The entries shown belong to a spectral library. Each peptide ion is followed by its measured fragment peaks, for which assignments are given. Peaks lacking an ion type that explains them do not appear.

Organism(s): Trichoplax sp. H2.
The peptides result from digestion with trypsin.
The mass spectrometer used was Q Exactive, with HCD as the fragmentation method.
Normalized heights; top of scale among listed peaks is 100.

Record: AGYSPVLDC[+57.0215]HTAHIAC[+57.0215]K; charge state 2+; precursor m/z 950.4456
136.0757	100	imm Y
307.1436	60	y(2)
361.1473	16	b(4)-H2O
378.1796	68	y(3)
379.1596	25	b(4)
491.2640	32	y(4)
628.3171	19	y(5)
761.3670	56	y(13)++
761.8686	88	b(14)++
800.4099	17	y(7)
804.8800	25	y(14)++
1097.4962	19	y(9)
1212.5219	54	y(10)
1325.6010	22	y(11)
1521.7230	28	y(13)
1522.7290	30	b(14)
Reliability: almost certain, 99%

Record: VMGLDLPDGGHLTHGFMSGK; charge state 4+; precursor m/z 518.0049
143.1171	70	internal GL-CO
147.1118	11	y(1)
171.1117	34	internal GL
189.0684	12	internal MG
201.1222	35	internal LD-CO
203.1201	100	a(2)
204.1326	12	y(2)
213.0855	10	internal PD
229.1167	12	internal LD
231.1147	17	b(2)
252.1081	7	internal GGH
286.1378	90	internal GLD
288.1352	15	b(3)
291.1644	29	y(3)
302.1506	6	internal MGL
417.1778	12	internal MGLD
422.2040	13	y(4)
464.1857	11	internal PDGGH
480.8918	24	y(14)+++
557.7733	7	y(10)++
569.2730	7	y(5)
577.2709	11	internal PDGGHL
614.7941	39	y(12)++
626.2930	21	y(6)
672.3078	20	y(13)++
711.8275	10	y(14)-H2O++
720.8339	74	y(14)++
763.3502	13	y(7)
777.3776	14	y(15)++
834.8867	11	y(16)++
864.3966	18	y(8)
977.4828	13	y(9)
Reliability: almost certain, 99%

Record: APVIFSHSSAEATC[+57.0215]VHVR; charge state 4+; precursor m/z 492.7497
141.1021	62	a(2)
169.0972	40	b(2)
169.1333	100	internal PV-CO
175.1187	47	y(1)
197.1282	33	internal PV
206.1261	19	y(3)++
225.0984	22	internal SH
274.1871	27	y(2)
335.6754	12	y(5)++
386.2013	19	y(6)++
411.2453	73	y(3)
421.7166	14	y(7)++
474.9880	17	y(17)++++
475.2397	16	y(17)++++ iso1
510.3142	47	y(4)
529.9137	12	y(14)+++
567.6113	27	y(15)+++
670.3457	40	y(5)
677.3170	15	y(12)++
771.3923	36	y(6)
794.3766	22	y(14)++
842.4290	30	y(7)
Reliability: almost certain, 99%